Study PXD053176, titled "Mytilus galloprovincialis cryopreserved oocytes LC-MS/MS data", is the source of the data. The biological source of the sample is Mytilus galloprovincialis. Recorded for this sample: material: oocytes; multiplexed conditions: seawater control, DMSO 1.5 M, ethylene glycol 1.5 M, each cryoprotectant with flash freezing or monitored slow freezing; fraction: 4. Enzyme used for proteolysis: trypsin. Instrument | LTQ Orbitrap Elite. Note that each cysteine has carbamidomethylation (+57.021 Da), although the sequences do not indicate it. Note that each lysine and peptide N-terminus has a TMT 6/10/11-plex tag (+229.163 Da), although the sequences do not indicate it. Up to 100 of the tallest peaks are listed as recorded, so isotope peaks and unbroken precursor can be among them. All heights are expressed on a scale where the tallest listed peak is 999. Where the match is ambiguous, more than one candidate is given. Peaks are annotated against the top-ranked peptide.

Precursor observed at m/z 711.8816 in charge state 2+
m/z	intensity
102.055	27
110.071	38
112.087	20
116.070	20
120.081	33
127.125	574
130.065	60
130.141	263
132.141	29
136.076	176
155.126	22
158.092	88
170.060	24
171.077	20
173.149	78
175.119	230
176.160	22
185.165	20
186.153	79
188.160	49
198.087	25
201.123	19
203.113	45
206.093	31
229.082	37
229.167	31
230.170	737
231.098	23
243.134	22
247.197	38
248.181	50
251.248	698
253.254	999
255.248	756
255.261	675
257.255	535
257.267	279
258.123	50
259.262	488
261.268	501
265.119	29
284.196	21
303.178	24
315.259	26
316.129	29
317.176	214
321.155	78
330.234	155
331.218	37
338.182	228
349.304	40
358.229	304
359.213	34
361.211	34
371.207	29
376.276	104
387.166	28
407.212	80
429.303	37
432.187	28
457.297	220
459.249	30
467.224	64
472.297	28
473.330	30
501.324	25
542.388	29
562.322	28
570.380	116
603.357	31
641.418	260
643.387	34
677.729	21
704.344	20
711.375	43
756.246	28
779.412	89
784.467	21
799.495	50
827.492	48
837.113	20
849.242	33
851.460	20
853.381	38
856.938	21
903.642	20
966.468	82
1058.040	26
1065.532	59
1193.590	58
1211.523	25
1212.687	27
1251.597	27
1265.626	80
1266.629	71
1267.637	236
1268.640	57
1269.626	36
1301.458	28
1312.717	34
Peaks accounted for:
102.06: Imm-E
112.09: Imm-R-NH3
127.13: reporter ion
130.14: reporter ion
136.08: Imm-Y
158.09: y1-NH3
175.12: y1
230.17: cleaved tag
284.20: int VIA
321.16: y2-NH3
330.23: a1
338.18: y2
358.23: b1
371.21: int IAW
387.17: int AWE
429.30: a2
457.30: b2
467.22: y3
542.39: a3
570.38: b3
641.42: b4
827.49: b5
853.38: y6
966.47: y7
1065.53: y8
Sequence: QVIAWEEYR (prob. 99%)
Modified residues: only the fixed ones
Elemental formula: C63[13C]4H100N15[15N]O18
Calculated monoisotopic mass: 1421.7506 Da
Mass error: -1.4 ppm
Bonds covered: 8 of 8
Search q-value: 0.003
Protein's organism: Mytilus galloprovincialis
Stretches of unproven order: none